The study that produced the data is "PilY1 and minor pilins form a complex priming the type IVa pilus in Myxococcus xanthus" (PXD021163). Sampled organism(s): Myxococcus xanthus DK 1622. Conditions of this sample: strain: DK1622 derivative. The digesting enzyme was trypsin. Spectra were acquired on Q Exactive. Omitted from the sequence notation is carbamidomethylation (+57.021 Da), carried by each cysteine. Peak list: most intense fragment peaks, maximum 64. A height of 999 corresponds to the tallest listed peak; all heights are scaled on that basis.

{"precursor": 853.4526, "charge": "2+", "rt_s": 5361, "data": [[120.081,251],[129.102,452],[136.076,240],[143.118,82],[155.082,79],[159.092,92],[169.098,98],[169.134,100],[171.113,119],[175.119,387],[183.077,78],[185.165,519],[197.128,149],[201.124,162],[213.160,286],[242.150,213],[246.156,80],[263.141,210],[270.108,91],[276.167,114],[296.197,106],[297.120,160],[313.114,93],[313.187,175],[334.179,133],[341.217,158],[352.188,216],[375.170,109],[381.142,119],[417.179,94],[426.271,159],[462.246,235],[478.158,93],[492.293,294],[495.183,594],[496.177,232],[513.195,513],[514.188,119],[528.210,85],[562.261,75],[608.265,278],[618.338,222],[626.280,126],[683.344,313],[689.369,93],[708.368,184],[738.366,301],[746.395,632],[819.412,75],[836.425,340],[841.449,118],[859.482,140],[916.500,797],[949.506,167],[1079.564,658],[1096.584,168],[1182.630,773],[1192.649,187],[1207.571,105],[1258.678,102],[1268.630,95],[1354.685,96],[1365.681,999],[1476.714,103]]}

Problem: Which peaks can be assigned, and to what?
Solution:
ion	m/z
y(1)	175.119
y(4)	492.293
y(6)	708.368
y(7)	836.425
y(8)	949.506
y(9)	1096.584
y(11)	1268.630
y(12)	1365.681
y(12)²⁺	683.344
b(2)	213.160
b(3)	341.217
y(13)-NH3	1476.714
y(13)-H2O²⁺	738.366
a(2)	185.165
internal PGD	270.108
internal PGDF	417.179
immonium F	120.081

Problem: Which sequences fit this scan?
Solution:
#1 VIQPGDFIQTDFGIR, probability 99%

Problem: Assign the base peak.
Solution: m/z 1365.681 represents y(12), namely the last 12 residues (PGDFIQTDFGIR), charge 1+.

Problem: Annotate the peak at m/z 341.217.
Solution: m/z 341.217 corresponds to b(3), i.e. the first 3 residues (VIQ), charge 1+.

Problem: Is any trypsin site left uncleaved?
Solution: Count: 0.